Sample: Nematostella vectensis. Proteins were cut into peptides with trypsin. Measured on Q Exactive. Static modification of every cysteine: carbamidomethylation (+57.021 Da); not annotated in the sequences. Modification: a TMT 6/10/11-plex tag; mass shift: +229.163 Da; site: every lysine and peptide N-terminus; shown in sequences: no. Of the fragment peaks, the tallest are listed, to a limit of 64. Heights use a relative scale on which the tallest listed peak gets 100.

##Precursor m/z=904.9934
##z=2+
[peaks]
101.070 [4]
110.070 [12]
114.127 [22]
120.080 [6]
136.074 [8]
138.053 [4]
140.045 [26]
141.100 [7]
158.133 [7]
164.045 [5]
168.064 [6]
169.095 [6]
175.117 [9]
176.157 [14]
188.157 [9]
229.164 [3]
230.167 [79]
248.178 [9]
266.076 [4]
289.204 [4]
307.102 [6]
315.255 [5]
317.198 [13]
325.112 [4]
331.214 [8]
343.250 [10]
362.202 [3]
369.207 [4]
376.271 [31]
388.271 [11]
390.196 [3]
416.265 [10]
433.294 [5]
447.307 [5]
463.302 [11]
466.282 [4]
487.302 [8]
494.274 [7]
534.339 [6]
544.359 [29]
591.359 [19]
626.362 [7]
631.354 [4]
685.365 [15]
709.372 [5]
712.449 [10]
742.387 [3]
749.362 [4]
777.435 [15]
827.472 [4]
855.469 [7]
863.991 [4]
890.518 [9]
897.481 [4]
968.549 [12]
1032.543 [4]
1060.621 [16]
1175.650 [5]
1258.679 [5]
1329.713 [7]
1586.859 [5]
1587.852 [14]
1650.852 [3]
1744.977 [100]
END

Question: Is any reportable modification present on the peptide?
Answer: Yes, it is modified: oxidation on M4.

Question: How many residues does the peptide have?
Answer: The peptide has 13 residues.

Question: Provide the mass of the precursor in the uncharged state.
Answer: Subtract 1.00728 from the m/z and multiply the result by 2: 1807.972 Da.

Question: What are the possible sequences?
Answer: SVAM(ox)DGLLWGASK
Estimated probability: 0.99

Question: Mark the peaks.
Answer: cleaved tag = 230.167; a1 = 289.204; b1 = 317.198; y1 = 376.271; a2 = 388.271; b2 = 416.265; y2 = 463.302; b3 = 487.302; y3 = 534.339; y4 = 591.359; b5-CH4SO = 685.365; b6-CH4SO = 742.387; b5 = 749.362; y5 = 777.435; b7-CH4SO = 855.469; y6 = 890.518; b8-CH4SO = 968.549; b8 = 1032.543; y8 = 1060.621; y9 = 1175.650; y10-CH4SO = 1258.679; y11-CH4SO = 1329.713

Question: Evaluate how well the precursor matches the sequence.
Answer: m/z calculated: 905.0027. Resulting error: -10.3 ppm.

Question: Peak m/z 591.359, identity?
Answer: It is y4 at m/z 591.359: the last 4 residues (GASK), charge 1+.

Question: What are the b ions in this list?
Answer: b1, b2, b3, b5 and b8.